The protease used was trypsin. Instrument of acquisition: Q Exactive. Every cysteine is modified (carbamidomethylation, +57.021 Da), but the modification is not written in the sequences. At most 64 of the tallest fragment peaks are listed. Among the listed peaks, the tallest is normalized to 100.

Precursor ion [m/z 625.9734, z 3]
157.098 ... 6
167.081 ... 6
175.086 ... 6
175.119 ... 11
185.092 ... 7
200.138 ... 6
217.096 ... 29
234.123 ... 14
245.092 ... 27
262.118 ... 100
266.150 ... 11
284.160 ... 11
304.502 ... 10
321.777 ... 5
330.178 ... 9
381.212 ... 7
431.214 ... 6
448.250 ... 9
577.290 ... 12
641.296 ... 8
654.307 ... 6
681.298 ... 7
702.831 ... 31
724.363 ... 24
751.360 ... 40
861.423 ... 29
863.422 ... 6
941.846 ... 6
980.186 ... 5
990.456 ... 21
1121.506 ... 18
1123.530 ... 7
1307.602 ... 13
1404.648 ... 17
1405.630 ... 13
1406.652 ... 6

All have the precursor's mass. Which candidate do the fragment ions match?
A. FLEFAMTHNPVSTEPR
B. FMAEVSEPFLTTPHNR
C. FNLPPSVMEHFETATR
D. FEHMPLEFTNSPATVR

Which one? C, FNLPPSVMEHFETATR. b and y ions matched in the spectrum: 1 for A, 1 for B, 14 for C and 1 for D.

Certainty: 99%
Peak labels: 262.118 b2 | 751.360 y13++ | 702.831 y12++ | 861.423 y7 | 245.092 b2-NH3 | 724.363 y6 | 990.456 y8 | 1121.506 y9 | 1404.648 y12 | 234.123 a2 | 1307.602 y11 | 577.290 y5 | 175.119 y1 | 284.160 int PSV | 266.150 int PSV-H2O | 330.178 y3-NH3 | 448.250 y4 | 641.296 int PPSVME | 381.212 int PPSV | 681.298 int PSVMEH | 185.092 int PS | 654.307 y11++ | 431.214 y7++ | 167.081 int PS-H2O | 157.098 int PS-CO